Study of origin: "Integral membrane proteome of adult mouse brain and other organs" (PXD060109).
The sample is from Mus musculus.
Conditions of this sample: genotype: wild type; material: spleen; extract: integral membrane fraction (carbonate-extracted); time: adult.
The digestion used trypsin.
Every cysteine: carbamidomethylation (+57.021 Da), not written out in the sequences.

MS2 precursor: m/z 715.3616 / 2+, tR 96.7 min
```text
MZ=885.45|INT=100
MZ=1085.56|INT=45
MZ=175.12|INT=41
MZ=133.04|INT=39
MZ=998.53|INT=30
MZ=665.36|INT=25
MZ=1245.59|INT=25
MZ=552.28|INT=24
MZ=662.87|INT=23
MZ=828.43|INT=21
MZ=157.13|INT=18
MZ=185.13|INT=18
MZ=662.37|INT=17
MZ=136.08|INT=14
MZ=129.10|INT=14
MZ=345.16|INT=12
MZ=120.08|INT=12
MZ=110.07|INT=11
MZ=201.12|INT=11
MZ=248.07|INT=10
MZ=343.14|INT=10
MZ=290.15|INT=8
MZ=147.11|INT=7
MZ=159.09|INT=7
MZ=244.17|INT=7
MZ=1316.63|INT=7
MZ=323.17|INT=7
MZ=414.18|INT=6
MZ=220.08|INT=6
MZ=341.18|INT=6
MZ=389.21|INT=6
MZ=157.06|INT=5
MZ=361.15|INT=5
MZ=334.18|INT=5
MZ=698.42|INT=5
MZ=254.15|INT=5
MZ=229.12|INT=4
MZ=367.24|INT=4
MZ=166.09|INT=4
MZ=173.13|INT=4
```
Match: LACSLGYIYVDR
How sure: 99%
Not ruled out: n/a
Calculated monoisotopic mass: 1428.7071 Da
Error: +1.1 ppm
Bonds covered: 11 of 11
Source protein: Integrin alpha-4 (Itga4, Q00651)
Protein positions: 716-727
Species: Mus musculus
Residues the ladder does not order: none
Explained peaks: 175.12: y1; 290.15: y2; 389.21: y3; 552.28: y4; 665.36: y5; 828.43: y6; 885.45: y7; 998.53: y8; 1085.56: y9; 1245.59: y10; 1316.63: y11; 185.13: b2; 345.16: b3; 414.18: b4-H2O; 157.13: a2; 173.13: internal SL-CO; 201.12: internal SL; 220.08: internal CS-CO; 248.07: internal CS; 334.18: internal LGY; 343.14: internal CSL-H2O; 361.15: internal CSL; 133.04: imm(C(cam)); 136.08: imm(Y)